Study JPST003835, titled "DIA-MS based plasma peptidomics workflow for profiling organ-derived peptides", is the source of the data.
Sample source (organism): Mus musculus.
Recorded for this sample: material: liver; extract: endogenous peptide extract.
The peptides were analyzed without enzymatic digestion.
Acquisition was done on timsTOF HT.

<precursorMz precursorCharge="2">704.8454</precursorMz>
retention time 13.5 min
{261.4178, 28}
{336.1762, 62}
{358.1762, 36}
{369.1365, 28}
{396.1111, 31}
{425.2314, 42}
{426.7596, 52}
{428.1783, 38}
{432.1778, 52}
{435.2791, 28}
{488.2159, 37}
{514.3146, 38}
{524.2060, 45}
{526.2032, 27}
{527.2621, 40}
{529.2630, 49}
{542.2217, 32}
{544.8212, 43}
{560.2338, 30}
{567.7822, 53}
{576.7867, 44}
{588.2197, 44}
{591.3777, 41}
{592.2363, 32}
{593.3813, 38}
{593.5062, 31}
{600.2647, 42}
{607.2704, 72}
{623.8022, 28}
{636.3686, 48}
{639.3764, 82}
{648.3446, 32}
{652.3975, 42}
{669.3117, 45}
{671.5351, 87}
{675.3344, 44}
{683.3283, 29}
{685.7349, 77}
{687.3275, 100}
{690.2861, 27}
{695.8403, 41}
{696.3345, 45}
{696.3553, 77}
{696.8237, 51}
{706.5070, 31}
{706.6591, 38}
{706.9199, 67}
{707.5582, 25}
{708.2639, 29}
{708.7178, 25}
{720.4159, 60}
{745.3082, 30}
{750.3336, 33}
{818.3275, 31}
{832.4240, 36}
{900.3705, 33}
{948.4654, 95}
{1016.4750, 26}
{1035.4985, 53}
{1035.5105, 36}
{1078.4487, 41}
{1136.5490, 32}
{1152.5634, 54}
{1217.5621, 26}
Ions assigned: 720.42 = y5; 1152.56 = y9; 567.78 = y9-H2O^2; 432.18 = int(QTSD); 696.33 = parent-NH3^2; 576.79 = y9^2; 425.23 = y6^2; 591.38 = y4; 695.84 = parent-H2O^2; 428.18 = b5-NH3; 358.18 = b4; 832.42 = y6-NH3; 542.22 = b6-H2O; 818.33 = b8; 560.23 = b6; 435.28 = y3; 1217.56 = b11-NH3
First choice: GAQTSDEERFLR (prob. 99%)
PTMs: none
Molecular formula: C58H93N19O22
Theoretical neutral mass: 1407.6743 Da
Error: +1.4 ppm
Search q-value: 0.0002
Protein: SRA stem-loop-interacting RNA-binding protein, mitochondrial (Slirp, Q9D8T7)
Position in protein: 101-112
Residues whose order the peaks leave open: G1-Q3, S5-D6, F10-R12